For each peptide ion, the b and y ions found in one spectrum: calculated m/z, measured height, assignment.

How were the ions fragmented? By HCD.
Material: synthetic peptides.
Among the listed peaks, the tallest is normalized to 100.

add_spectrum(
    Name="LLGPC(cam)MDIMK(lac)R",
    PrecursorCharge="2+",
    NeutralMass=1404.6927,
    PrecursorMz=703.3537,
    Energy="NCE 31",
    masses=[175.119, 227.175, 284.197, 375.235, 506.276, 561.759, 590.270, 616.298, 619.360, 672.321, 734.387, 865.427, 1122.510, 1179.532],
    heights=[68, 62, 12, 23, 47, 7, 76, 5, 48, 4, 69, 100, 4, 9],
    ion=["y1", "b2", "b3", "y2", "y3", "y8^2", "y9^2", "b10^2", "y4", "b6", "y5", "y6", "y8", "y9"]
)

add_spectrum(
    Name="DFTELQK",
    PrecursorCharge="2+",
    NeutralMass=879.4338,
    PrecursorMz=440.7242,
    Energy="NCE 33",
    masses=[147.113, 263.103, 275.171, 388.255, 517.298, 618.346, 765.414],
    heights=[52, 25, 31, 40, 32, 100, 8],
    ion=["y1", "b2", "y2", "y3", "y4", "y5", "y6"]
)

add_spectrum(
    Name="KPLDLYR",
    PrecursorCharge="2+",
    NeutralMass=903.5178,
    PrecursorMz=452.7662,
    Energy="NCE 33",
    masses=[175.119, 226.155, 338.182, 339.239, 340.192, 388.719, 451.266, 454.266, 566.293, 567.350, 679.377, 730.413, 776.430],
    heights=[12, 4, 3, 1, 1, 18, 24, 1, 27, 1, 33, 1, 100],
    ion=["y1", "b2", "y2", "b3", "y5^2", "y6^2", "y3", "b4", "y4", "b5", "y5", "b6", "y6"]
)

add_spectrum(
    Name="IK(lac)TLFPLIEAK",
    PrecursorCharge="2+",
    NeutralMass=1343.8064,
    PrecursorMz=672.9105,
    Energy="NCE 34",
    masses=[147.113, 218.150, 314.207, 347.193, 386.734, 415.255, 460.277, 516.310, 528.339, 573.361, 616.368, 670.413, 675.408, 772.460, 817.482, 885.544, 930.566, 1031.614, 1231.730],
    heights=[10, 18, 54, 18, 2, 37, 19, 2, 2, 5, 2, 100, 3, 2, 46, 3, 29, 79, 9],
    ion=["y1", "y2", "b2", "y3", "b6^2", "b3", "y4", "y9^2", "b4", "y5", "y10^2", "y6", "b5", "b6", "y7", "b7", "y8", "y9", "y10"]
)

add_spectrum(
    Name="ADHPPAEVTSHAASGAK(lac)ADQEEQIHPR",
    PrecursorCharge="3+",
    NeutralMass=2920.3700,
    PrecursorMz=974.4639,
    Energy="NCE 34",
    masses=[175.119, 272.172, 324.130, 409.231, 421.183, 522.315, 571.765, 607.283, 642.802, 650.373, 714.829, 718.315, 750.347, 779.416, 817.384, 819.398, 850.405, 890.435, 908.458, 1005.464, 1036.517, 1151.544, 1222.581, 1251.104, 1299.631, 1422.697, 1493.734, 1550.756, 1637.788, 1708.825, 1779.862],
    heights=[27, 72, 100, 40, 8, 8, 11, 23, 12, 16, 7, 7, 15, 16, 8, 17, 10, 10, 8, 13, 32, 36, 39, 27, 52, 18, 7, 22, 23, 22, 14],
    ion=["y1", "y2", "b3", "y3", "b4", "y4", "b11^2", "b12^2", "b13^2", "y5", "b15^2", "b7", "b16^2", "y6", "b8", "y14^2", "b17^2", "y16^2", "y7", "b10", "y8", "y9", "y10", "y23^2", "y24^2", "y11", "y12", "y13", "y14", "y15", "y16"]
)

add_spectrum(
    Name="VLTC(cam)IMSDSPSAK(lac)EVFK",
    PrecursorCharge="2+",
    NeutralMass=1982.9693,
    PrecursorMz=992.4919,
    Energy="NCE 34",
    masses=[147.113, 213.160, 294.181, 314.207, 393.250, 522.292, 722.408, 793.445, 977.530, 1064.562, 1179.589, 1266.621, 1397.662, 1510.746],
    heights=[50, 68, 30, 100, 19, 38, 42, 33, 98, 64, 32, 90, 91, 50],
    ion=["y1", "b2", "y2", "b3", "y3", "y4", "y5", "y6", "y8", "y9", "y10", "y11", "y12", "y13"]
)

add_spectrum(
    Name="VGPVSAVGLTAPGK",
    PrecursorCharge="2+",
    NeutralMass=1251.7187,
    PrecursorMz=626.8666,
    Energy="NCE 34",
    masses=[147.113, 157.097, 204.134, 254.150, 353.218, 440.250, 548.822, 667.377, 900.515, 999.583, 1096.636],
    heights=[7, 100, 11, 2, 1, 2, 2, 4, 41, 2, 7],
    ion=["y1", "b2", "y2", "b3", "b4", "b5", "y12^2", "b8", "y10", "y11", "y12"]
)

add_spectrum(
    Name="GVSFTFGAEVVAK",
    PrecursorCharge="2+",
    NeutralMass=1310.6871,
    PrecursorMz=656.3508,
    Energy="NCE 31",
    masses=[147.113, 157.097, 218.150, 244.129, 317.218, 391.198, 416.287, 492.245, 545.329, 616.366, 673.388, 820.456, 921.504, 995.483, 1094.552, 1155.604],
    heights=[79, 96, 29, 100, 18, 14, 20, 21, 3, 11, 34, 8, 45, 25, 19, 27],
    ion=["y1", "b2", "y2", "b3", "y3", "b4", "y4", "b5", "y5", "y6", "y7", "y8", "y9", "b10", "b11", "y11"]
)

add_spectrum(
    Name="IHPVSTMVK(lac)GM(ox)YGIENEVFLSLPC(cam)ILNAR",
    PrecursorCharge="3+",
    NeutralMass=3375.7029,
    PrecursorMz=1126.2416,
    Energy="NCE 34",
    masses=[175.119, 246.156, 251.150, 360.199, 447.271, 473.283, 561.802, 586.367, 745.363, 766.392, 865.460, 923.447, 987.969, 1065.576, 1122.598, 1267.637, 1269.633, 1432.696, 1489.718, 1509.263, 1602.802, 1632.317],
    heights=[62, 13, 100, 23, 14, 40, 10, 15, 14, 18, 47, 6, 29, 51, 25, 17, 28, 19, 16, 16, 12, 10],
    ion=["y1", "y2", "b2", "y3", "b4", "y4", "b10^2", "y5", "b13^2", "b7", "b8", "b16^2", "b17^2", "b9", "b10", "b22^2", "b11", "b12", "b13", "b26^2", "b14", "y28^2"]
)